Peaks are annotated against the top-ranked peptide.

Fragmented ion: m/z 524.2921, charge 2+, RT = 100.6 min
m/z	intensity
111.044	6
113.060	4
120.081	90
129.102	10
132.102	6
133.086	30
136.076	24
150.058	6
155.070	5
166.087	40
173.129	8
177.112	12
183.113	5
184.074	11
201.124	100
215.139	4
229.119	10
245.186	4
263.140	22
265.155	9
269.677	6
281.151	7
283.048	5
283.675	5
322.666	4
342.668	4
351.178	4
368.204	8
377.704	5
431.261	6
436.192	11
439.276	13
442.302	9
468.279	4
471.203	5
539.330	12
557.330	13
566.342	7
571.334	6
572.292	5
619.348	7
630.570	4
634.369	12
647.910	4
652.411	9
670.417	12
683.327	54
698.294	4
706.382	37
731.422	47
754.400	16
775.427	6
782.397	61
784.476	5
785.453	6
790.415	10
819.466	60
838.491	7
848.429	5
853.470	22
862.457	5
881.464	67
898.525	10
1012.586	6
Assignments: 150.06 is y1+ | 263.14 is y2+ | 619.35 is y5+ | 706.38 is y6+ | 819.47 is y7+ | 229.12 is b2+ | 557.33 is b5+ | 670.42 is b6+ | 898.53 is b8+ | 201.12 is a2+ | 442.30 is int(IISK)
Candidate: DIISKIDLM - 0.99
Formula: C46H82N10O15S | Mass error: +1.4 ppm | Intensity explained: 28% | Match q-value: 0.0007 | Organism: Homo sapiens

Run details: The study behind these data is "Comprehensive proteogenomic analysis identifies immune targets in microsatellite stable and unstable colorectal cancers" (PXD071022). Taxonomy: Homo sapiens. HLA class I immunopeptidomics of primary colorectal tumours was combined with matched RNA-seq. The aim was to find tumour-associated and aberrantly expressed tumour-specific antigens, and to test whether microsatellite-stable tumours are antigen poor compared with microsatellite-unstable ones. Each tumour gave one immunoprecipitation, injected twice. The sample: material: primary tumor tissue (colon); clinical group: colorectal adenocarcinoma; extract: HLA class I peptides (W6/32 immunoprecipitation). Data were acquired on peptides that had not been treated with a protease. Acquired on Orbitrap Ascend.